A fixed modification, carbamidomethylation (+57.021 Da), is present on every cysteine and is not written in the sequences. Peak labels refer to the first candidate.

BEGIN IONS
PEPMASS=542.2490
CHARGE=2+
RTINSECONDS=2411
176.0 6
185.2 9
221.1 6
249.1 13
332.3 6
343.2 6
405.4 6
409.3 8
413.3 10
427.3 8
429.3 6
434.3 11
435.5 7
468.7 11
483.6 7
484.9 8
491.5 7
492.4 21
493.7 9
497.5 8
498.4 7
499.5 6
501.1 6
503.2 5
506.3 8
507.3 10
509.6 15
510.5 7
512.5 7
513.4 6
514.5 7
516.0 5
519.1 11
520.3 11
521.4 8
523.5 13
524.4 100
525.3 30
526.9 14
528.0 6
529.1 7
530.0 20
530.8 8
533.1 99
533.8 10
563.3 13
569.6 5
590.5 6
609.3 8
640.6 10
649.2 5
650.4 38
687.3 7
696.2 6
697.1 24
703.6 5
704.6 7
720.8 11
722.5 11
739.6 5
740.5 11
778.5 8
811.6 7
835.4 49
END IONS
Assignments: y1 = 185.2 | a2 = 221.1 | b2 = 249.1 | y2 = 332.3 | b4 = 434.3 | y8^2 = 468.7 | y3 = 492.4 | b5-18 = 503.2 | precursor-18^2 = 533.1 | y4 = 563.3 | y5 = 650.4 | y6 = 778.5 | y7 = 835.4
Candidate sequences:
* FTGQSACFR[+10.0083], 99%
Formula: C40[13C]6H68N10[15N]4O14S; Calculated monoisotopic mass: 1082.4843 Da; Precursor error: -0.8 ppm; Share of listed intensity explained: 35%; Cleavages seen: 8 of 8; Organism: Staphylococcus aureus; Neutral mass: 1082.483 Da; Order not fixed by the main ion series: none

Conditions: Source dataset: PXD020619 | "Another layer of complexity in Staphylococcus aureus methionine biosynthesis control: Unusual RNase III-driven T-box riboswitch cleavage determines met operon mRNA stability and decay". This sample is of Staphylococcus aureus subsp. aureus str. Newman origin. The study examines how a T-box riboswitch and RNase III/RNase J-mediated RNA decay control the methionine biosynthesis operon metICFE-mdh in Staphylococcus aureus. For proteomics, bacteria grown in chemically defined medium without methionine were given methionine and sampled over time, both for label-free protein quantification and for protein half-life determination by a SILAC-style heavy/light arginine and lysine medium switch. Digestion was done with trypsin. How were the ions fragmented? By CID. MS2 resolution: low (0.5 m/z tolerance).